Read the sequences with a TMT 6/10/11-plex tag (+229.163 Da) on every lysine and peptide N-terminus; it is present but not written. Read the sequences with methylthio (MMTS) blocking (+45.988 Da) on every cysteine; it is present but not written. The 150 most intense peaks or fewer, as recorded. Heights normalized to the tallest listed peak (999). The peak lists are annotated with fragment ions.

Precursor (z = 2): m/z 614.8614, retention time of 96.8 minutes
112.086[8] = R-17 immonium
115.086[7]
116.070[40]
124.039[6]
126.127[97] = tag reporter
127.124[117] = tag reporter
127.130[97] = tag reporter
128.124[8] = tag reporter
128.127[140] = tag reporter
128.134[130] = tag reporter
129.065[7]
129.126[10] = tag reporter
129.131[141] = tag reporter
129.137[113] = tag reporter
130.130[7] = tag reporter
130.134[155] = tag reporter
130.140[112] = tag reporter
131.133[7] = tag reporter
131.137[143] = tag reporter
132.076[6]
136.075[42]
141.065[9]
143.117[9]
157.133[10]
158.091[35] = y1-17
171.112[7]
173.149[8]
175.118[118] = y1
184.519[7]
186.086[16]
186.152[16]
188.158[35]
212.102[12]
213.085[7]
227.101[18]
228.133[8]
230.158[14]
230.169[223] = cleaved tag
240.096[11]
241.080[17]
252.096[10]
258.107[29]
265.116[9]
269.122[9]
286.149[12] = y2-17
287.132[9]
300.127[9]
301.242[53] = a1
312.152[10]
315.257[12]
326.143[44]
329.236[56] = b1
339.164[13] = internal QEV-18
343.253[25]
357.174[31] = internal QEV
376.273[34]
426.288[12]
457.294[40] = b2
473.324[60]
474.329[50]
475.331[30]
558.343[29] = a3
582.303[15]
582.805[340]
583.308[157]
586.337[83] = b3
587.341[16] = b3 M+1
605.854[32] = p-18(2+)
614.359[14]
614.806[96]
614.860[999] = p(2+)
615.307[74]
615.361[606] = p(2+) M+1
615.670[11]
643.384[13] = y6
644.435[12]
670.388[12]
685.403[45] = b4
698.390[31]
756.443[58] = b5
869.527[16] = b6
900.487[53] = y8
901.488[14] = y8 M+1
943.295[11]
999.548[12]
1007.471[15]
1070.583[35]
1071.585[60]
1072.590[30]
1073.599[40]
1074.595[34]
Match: VQEVALGQR, probability 99%
Calculated monoisotopic mass: 1227.7138 Da
Matched intensity: 70%
Bond coverage: 7 of 8
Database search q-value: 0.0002
Protein's organism: Rattus norvegicus

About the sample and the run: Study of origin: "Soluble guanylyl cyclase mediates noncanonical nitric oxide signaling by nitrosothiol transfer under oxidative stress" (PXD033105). The study's record names Mus musculus and Rattus norvegicus. The study asks how soluble guanylyl cyclase (GC1) alpha subunit transfers nitrosothiols to other proteins (transnitrosation) under oxidative stress, including to oxidized thioredoxin 1 and RhoA. Cysteine S-nitrosation targets were identified by TMT-labelled quantitative proteomics with biotin-switch enrichment of modified peptides. Enzymatic digestion was performed using trypsin. Measured on Q Exactive HF.